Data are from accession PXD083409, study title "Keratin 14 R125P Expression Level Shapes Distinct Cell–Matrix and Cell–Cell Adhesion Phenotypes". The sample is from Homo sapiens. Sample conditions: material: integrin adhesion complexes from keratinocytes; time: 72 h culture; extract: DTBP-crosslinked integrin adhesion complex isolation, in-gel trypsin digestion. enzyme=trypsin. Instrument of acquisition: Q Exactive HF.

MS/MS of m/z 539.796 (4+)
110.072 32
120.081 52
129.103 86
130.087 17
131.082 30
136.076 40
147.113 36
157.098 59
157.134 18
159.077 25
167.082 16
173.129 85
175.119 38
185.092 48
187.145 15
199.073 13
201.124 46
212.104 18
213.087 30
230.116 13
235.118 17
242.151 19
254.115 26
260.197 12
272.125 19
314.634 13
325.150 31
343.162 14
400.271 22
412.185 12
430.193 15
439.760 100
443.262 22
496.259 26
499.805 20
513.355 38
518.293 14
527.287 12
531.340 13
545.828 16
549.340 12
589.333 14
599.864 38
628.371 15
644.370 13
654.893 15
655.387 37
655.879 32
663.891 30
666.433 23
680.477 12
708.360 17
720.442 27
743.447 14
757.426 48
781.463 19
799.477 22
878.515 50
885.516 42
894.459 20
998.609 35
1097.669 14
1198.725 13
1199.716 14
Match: (ac)-AASASESALQTVIKEDLPRK (confidence 85%)
Molecular formula: C92H158N26O33
Bonds covered: 16 of 19
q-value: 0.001
Precursor neutral mass: 2155.155 Da
Peaks accounted for:
110.072 32 ?
120.081 52 ?
129.103 86 y1-H2O
130.087 17 y1-NH3
131.082 30 int. AS-CO
136.076 40 ?
147.113 36 y1
157.098 59 a2
157.134 18 ?
159.077 25 int. AS
167.082 16 b2-H2O
173.129 85 int. TV-CO
175.119 38 ?
185.092 48 b2
187.145 15 ?
199.073 13 ?
201.124 46 int. TV
212.104 18 int. QT-H2O
213.087 30 ?
230.116 13 int. QT
235.118 17 ?
242.151 19 int. LQ
254.115 26 b3-H2O
260.197 12 ?
272.125 19 b3
314.634 13 ?
325.150 31 b4-H2O
343.162 14 b4
400.271 22 y3
412.185 12 b5-H2O
430.193 15 b5
439.760 100 ?
443.262 22 y7++
496.259 26 ?
499.805 20 y8++
513.355 38 y4
518.293 14 ?
527.287 12 ?
531.340 13 ?
545.828 16 ?
549.340 12 y9++
589.333 14 ?
599.864 38 y10++
628.371 15 y5
644.370 13 ?
654.893 15 y11-H2O++
655.387 37 y11-NH3++
655.879 32 ?
663.891 30 y11++
666.433 23 ?
680.477 12 ?
708.360 17 ?
720.442 27 y12++
743.447 14 ?
757.426 48 y6
781.463 19 ?
799.477 22 y14++
878.515 50 ?
885.516 42 y7
894.459 20 ?
998.609 35 y8
1097.669 14 y9
1198.725 13 y10
1199.716 14 ?